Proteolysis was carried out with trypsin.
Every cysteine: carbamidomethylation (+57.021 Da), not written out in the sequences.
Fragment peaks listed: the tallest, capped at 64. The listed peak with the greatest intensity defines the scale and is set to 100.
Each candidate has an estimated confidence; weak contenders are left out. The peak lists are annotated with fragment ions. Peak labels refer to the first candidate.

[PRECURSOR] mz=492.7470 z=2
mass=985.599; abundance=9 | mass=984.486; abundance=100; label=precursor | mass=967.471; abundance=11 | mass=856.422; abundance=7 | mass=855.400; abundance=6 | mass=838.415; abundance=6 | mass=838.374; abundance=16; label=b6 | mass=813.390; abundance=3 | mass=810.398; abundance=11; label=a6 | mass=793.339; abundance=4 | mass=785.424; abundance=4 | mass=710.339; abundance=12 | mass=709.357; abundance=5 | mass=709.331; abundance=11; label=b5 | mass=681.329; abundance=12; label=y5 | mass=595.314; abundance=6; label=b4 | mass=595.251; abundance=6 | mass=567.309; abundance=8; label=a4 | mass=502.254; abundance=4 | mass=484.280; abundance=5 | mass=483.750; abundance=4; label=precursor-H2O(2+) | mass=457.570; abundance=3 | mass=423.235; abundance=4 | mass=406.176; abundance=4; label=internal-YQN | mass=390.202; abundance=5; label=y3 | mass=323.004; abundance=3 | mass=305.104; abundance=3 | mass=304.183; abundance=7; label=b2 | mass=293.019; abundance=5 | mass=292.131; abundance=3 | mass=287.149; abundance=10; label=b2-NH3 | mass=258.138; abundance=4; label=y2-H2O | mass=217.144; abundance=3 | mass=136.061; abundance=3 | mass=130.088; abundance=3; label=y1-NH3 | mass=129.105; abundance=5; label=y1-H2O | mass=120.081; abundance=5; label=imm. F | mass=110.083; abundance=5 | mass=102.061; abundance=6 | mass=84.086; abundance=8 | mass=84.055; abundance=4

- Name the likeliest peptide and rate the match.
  {"FRYQNEK": "95%"}